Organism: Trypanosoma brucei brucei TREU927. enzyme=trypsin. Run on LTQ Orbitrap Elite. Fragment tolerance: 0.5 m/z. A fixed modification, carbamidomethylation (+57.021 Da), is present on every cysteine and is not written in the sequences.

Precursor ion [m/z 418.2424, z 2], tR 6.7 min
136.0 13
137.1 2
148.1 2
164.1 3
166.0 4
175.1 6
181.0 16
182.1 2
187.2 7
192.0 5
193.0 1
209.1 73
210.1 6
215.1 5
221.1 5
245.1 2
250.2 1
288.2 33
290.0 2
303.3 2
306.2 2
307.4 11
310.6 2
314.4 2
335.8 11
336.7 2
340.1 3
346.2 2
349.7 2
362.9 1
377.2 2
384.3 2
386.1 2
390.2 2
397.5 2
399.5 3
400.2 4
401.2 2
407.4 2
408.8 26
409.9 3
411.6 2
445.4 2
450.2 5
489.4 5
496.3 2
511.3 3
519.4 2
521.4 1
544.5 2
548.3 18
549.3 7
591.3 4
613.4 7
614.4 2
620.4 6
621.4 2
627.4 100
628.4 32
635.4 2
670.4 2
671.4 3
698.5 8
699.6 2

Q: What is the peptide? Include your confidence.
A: HAPLELR [very strong, 98%]

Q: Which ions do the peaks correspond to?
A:
627.4: y5
209.1: b2
288.2: y2
628.4: y5 iso1
548.3: b5
181.0: a2
698.5: y6
549.3: b5 iso1
175.1: y1
400.2: y3-NH3
699.6: y6 iso1

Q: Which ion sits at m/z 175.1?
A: m/z 175.1 is y1: the last residue (R), charge 1+.

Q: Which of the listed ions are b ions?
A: b2 and b5.

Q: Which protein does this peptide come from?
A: Uncharacterized protein (Tb10.70.3940, Q38BP8), residues 567 to 573.